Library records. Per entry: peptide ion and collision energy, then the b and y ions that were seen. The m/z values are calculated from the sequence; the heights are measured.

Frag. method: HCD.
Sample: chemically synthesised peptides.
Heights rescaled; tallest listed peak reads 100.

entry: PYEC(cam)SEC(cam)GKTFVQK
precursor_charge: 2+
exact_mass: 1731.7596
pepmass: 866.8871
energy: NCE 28
mz: [147.113, 261.123, 275.171, 374.240, 390.166, 521.308, 550.197, 622.356, 637.229, 672.308, 736.829, 766.271, 793.834, 807.472, 818.361, 926.302, 967.503, 1096.546, 1111.418, 1183.578, 1212.466, 1343.608, 1359.534, 1458.603, 1472.651, 1586.661]
RelativeIntensity: [25, 46, 67, 41, 70, 18, 15, 49, 13, 35, 99, 25, 32, 33, 100, 16, 40, 19, 33, 59, 14, 79, 18, 67, 57, 19]
assignment: ["y_1", "b_2", "y_2", "y_3", "b_3", "y_4", "b_4", "y_5", "b_5", "y_11^2", "y_12^2", "b_6", "b_13^2", "y_7", "y_13^2", "b_7", "y_8", "y_9", "b_9", "y_10", "b_10", "y_11", "b_11", "b_12", "y_12", "b_13"]

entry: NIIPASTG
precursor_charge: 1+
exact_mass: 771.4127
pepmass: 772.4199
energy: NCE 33
mz: [177.087, 228.134, 264.119, 335.156, 341.218, 432.209, 438.271, 545.293]
RelativeIntensity: [3, 64, 15, 3, 18, 100, 2, 10]
assignment: ["y_2", "b_2", "y_3", "y_4", "b_3", "y_5", "b_4", "y_6"]

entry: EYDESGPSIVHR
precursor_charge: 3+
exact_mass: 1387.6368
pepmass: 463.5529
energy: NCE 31
mz: [156.593, 175.119, 206.127, 262.669, 306.185, 312.178, 354.711, 383.222, 411.246, 426.738, 491.259, 524.330, 548.773, 611.362, 708.415, 765.437, 852.469]
RelativeIntensity: [3, 61, 6, 3, 5, 54, 97, 78, 100, 75, 9, 36, 25, 69, 44, 29, 28]
assignment: ["y_2^2", "y_1", "y_3^2", "y_4^2", "y_5^2", "y_2", "y_6^2", "y_7^2", "y_3", "y_8^2", "y_9^2", "y_4", "y_10^2", "y_5", "y_6", "y_7", "y_8"]

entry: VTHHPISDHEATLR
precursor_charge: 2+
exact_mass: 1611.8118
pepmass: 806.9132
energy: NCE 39
mz: [175.119, 201.123, 288.203, 338.182, 389.251, 460.288, 464.728, 475.241, 569.796, 589.330, 638.326, 726.389, 841.416, 928.448, 1041.532, 1138.585, 1275.644]
RelativeIntensity: [11, 1, 3, 42, 2, 14, 3, 8, 5, 3, 3, 55, 3, 13, 7, 100, 10]
assignment: ["y_1", "b_2", "y_2", "b_3", "y_3", "y_4", "y_8^2", "b_4", "y_10^2", "y_5", "y_11^2", "y_6", "y_7", "y_8", "y_9", "y_10", "y_11"]

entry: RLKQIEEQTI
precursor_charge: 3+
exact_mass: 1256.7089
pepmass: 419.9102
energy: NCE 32
mz: [132.102, 233.150, 263.677, 270.192, 320.219, 384.740, 398.287, 449.261, 513.291, 526.346, 639.430, 768.473, 897.515]
RelativeIntensity: [100, 37, 13, 36, 19, 21, 42, 39, 27, 42, 23, 43, 26]
assignment: ["y_1", "y_2", "b_4^2", "b_2", "b_5^2", "b_6^2", "b_3", "b_7^2", "b_8^2", "b_4", "b_5", "b_6", "b_7"]

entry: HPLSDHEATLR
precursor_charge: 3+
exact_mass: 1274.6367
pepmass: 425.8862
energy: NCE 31
mz: [175.119, 235.119, 275.635, 288.203, 344.164, 363.698, 389.251, 408.685, 421.212, 435.235, 460.288, 464.728, 521.270, 550.262, 569.796, 589.330, 687.321, 726.389, 841.416, 928.448, 1041.532, 1138.585]
RelativeIntensity: [68, 22, 5, 14, 22, 38, 35, 8, 14, 5, 100, 57, 35, 32, 81, 81, 5, 22, 11, 43, 5, 3]
assignment: ["y_1", "b_2", "b_5^2", "y_2", "b_6^2", "y_6^2", "y_3", "b_7^2", "y_7^2", "b_4", "y_4", "y_8^2", "y_9^2", "b_5", "y_10^2", "y_5", "b_6", "y_6", "y_7", "y_8", "y_9", "y_10"]

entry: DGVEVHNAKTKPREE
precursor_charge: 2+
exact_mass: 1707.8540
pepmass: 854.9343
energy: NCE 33
mz: [272.124, 401.167, 500.235, 530.257, 536.791, 605.320, 637.294, 654.855, 658.352, 716.886, 719.376, 751.337, 759.400, 768.910, 781.408, 797.421, 822.374, 887.495, 950.469, 958.532, 1072.575, 1179.612, 1209.633, 1308.702, 1437.745]
RelativeIntensity: [36, 52, 12, 64, 12, 96, 32, 60, 28, 8, 36, 16, 44, 8, 8, 100, 20, 36, 8, 52, 88, 20, 80, 12, 8]
assignment: ["b_3", "b_4", "b_5", "y_4", "y_9^2", "y_10^2", "b_6", "y_11^2", "y_5", "b_13^2", "y_12^2", "b_7", "y_6", "y_13^2", "b_14^2", "y_14^2", "b_8", "y_7", "b_9", "y_8", "y_9", "b_11", "y_10", "y_11", "y_12"]

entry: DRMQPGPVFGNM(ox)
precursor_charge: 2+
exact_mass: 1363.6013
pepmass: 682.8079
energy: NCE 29
mz: [166.053, 272.135, 280.096, 337.118, 343.158, 391.684, 403.176, 441.219, 484.186, 514.753, 531.234, 543.263, 583.254, 628.287, 680.307, 685.309, 737.329, 782.361, 834.381, 881.430, 1028.498, 1085.520, 1199.563]
RelativeIntensity: [39, 4, 22, 23, 2, 4, 8, 4, 37, 6, 100, 3, 1, 6, 10, 23, 4, 2, 41, 56, 37, 13, 12]
assignment: ["y_1", "b_2", "y_2", "y_3", "b_6^2", "b_7^2", "b_3", "b_8^2", "y_4", "b_9^2", "b_4", "b_10^2", "y_5", "b_5", "y_6", "b_6", "y_7", "b_7", "y_8", "b_8", "b_9", "b_10", "b_11"]

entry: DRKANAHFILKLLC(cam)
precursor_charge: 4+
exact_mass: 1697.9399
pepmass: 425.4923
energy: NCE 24
mz: [179.048, 265.140, 292.133, 314.163, 323.701, 351.858, 380.243, 397.207, 405.217, 469.945, 470.741, 507.640, 527.283, 533.312, 583.825, 646.396, 647.873, 704.415, 759.480]
RelativeIntensity: [43, 4, 7, 9, 2, 7, 2, 83, 2, 15, 100, 26, 20, 13, 11, 46, 9, 9, 7]
assignment: ["y_1", "b_7^3", "y_2", "b_8^3", "y_5^2", "b_9^3", "y_6^2", "b_7^2", "y_3", "b_12^3", "b_8^2", "b_13^3", "b_9^2", "y_4", "b_10^2", "y_5", "b_11^2", "b_12^2", "y_6"]

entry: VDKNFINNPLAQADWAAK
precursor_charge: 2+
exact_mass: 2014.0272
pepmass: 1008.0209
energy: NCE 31
mz: [147.113, 215.103, 218.150, 289.187, 343.198, 457.241, 475.266, 535.785, 590.293, 604.309, 661.330, 717.393, 770.891, 789.389, 831.436, 860.426, 900.973, 934.968, 945.479, 958.487, 973.510, 1042.532, 1070.563, 1155.616, 1184.606, 1226.653, 1298.649, 1354.711, 1411.733, 1540.775, 1558.801, 1672.844]
RelativeIntensity: [18, 3, 34, 35, 16, 45, 58, 2, 26, 40, 36, 31, 2, 31, 13, 38, 16, 2, 20, 3, 9, 2, 100, 6, 29, 6, 53, 3, 26, 7, 10, 4]
assignment: ["y_1", "b_2", "y_2", "y_3", "b_3", "b_4", "y_4", "y_10^2", "y_5", "b_5", "y_6", "b_6", "b_14^2", "y_7", "b_7", "y_8", "y_16^2", "b_17^2", "b_8", "y_17^2", "y_9", "b_9", "y_10", "b_10", "y_11", "b_11", "y_12", "b_12", "y_13", "b_14", "y_14", "y_15"]